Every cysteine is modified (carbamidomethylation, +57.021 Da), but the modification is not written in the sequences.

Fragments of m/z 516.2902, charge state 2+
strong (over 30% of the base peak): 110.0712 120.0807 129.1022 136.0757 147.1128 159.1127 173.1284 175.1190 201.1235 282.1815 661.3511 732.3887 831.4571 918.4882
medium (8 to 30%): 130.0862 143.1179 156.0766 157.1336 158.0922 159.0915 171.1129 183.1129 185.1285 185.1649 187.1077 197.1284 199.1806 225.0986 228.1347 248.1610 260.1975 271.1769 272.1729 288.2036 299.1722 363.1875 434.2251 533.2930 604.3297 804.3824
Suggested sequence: ISVAGAVADTK (confidence 0.99)
Monoisotopic mass: 1030.5659 Da
Precursor mass error: -0.0 ppm
Matched intensity: 68%
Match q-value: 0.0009
Measured neutral mass: 1030.566 Da
Explained peaks: 147.1128 [y1 +K] | 248.1610 [y2 +T] | 363.1875 [y3 +D] | 434.2251 [y4 +A] | 533.2930 [y5 +V] | 604.3297 [y6 +A] | 661.3511 [y7 +G] | 732.3887 [y8 +A] | 831.4571 [y9 +V] | 918.4882 [y10 +S] | 201.1235 [b2 +IS] | 129.1022 [y1-H2O] | 130.0862 [y1-NH3] | 183.1129 [b2-H2O] | 282.1815 [b3-H2O] | 173.1284 [a2] | 143.1179 [internal-VA-CO] | 159.1127 [internal-SV-CO] | 171.1129 [internal-VA] | 187.1077 [internal-SV] | 228.1347 [internal-VAG] | 299.1722 [internal-VAGA]

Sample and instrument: Peptides were generated by digestion with trypsin. Data were collected with HCD fragmentation on Orbitrap Exploris 480.